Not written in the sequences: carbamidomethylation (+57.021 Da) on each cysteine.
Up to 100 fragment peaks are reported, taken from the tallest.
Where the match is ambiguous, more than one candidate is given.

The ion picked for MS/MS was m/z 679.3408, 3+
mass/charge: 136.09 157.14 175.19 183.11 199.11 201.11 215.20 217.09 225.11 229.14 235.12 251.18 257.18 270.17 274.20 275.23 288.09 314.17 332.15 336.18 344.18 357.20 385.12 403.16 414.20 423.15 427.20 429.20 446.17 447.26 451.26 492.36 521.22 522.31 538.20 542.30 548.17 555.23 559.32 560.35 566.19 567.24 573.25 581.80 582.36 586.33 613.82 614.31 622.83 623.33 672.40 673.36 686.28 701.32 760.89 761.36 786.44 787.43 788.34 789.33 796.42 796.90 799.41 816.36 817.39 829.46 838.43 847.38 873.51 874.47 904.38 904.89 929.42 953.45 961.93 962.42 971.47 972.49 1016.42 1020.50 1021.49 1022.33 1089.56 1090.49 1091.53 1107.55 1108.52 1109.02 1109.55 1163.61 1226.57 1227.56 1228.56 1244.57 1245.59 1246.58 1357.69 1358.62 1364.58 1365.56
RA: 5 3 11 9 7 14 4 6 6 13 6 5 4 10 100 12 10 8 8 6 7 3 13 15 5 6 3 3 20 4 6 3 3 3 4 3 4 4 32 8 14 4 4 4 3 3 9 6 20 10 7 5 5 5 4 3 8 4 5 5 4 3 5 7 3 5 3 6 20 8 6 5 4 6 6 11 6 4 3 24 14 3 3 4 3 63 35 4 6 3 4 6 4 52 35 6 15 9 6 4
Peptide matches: {"IDDTAYIHSFSNIIGDVR": 0.99}
PTMs: none | Molecular formula: C90H138N24O30 | Precursor error: -0.2 ppm | Protein: Carboxysome assembly protein CcmM (Tery_3849, Q10XY3) | Protein positions: 22-39 | Neutral mass: 2035.001 Da | Order taken from the database: T4-A5, G15-D16
Peak assignments: [(274.20, "y2"), (1107.55, "y10"), (1244.57, "y11"), (1108.52, "y10 M+1"), (1245.59, "y11 M+1"), (559.32, "y5"), (1020.50, "y9"), (446.17, "y4"), (873.51, "y8"), (622.83, "y11 2+"), (1357.69, "y12"), (201.11, "a2"), (1021.49, "y9 M+1"), (229.14, "b2"), (962.42, "y17 2+"), (175.19, "y1"), (1358.62, "y12 M+1"), (613.82, "y11-H2O 2+"), (560.35, "y5 M+1"), (786.44, "y7"), (874.47, "y8 M+1"), (344.18, "b3"), (672.40, "y6"), (1364.58, "b12"), (136.09, "imm(Y)"), (929.42, "b8"), (257.18, "y2-NH3"), (1365.56, "b12 M+1"), (760.89, "y13 2+"), (787.43, "y7 M+1"), (447.26, "y4 M+1"), (1089.56, "y10-H2O"), (1163.61, "b10"), (582.36, "b10 2+"), (542.30, "y5-NH3"), (1016.42, "b9"), (429.20, "y4-NH3"), (157.14, "y1-H2O"), (427.20, "b4-H2O")]

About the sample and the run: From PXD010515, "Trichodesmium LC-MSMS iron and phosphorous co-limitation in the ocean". The sample is from Trichodesmium erythraeum IMS101. Conditions of this sample: strain: IMS101. Proteolytic enzyme: trypsin. Run on Orbitrap Fusion. Fragments were measured at unit resolution, so match them within 0.5 m/z.